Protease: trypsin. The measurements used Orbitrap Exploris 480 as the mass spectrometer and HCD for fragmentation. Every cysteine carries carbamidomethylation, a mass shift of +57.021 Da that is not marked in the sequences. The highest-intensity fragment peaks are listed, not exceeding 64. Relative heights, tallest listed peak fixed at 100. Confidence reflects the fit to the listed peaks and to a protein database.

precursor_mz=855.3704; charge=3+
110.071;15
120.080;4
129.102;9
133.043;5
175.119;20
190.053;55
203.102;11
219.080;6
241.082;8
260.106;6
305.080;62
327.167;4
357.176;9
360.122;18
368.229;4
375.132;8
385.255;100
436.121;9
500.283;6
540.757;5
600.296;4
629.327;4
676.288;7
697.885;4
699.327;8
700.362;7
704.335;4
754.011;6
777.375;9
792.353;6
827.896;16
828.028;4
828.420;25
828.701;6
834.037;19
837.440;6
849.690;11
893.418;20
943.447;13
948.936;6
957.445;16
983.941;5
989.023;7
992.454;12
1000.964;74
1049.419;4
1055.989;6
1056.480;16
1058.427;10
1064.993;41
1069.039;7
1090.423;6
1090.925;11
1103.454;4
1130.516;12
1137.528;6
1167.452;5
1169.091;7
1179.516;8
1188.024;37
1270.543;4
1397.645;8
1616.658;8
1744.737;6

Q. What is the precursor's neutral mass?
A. Result 2563.089 Da; calc: (m/z − 1.00728) × 3.

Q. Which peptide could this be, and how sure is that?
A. (ac)-M(ox)DMQSQMTRPYGHDQAEDPIR (confidence 99%)

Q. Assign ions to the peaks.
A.
110.07: Imm-H
175.12: y1+
190.05: b1+
241.08: b2-CH4SO+
260.11: int(MQ)
305.08: b2+
368.23: y3-NH3+
375.13: int(DMQ)
385.26: y3+
436.12: b3+
500.28: y4+
540.76: y9++
629.33: y5+
699.33: y12++
700.36: y6+
754.01: y19+++
777.38: y13++
792.35: y20+++
827.90: y14++
828.42: y7+
834.04: p-CH4SO+++
849.69: p-NH3+++
893.42: y15++
943.45: y8+
948.94: y16-NH3++
957.45: y16++
992.45: y17-NH3++
1000.96: y17++
1055.99: y18-H2O++
1056.48: y18-NH3++
1064.99: y18++
1090.42: b18++
1090.93: b18++ iso1
1103.45: b9-CH4SO+
1130.52: y19++
1137.53: y10+
1167.45: b9+
1179.52: y20-NH3++
1188.02: y20++
1397.65: y12+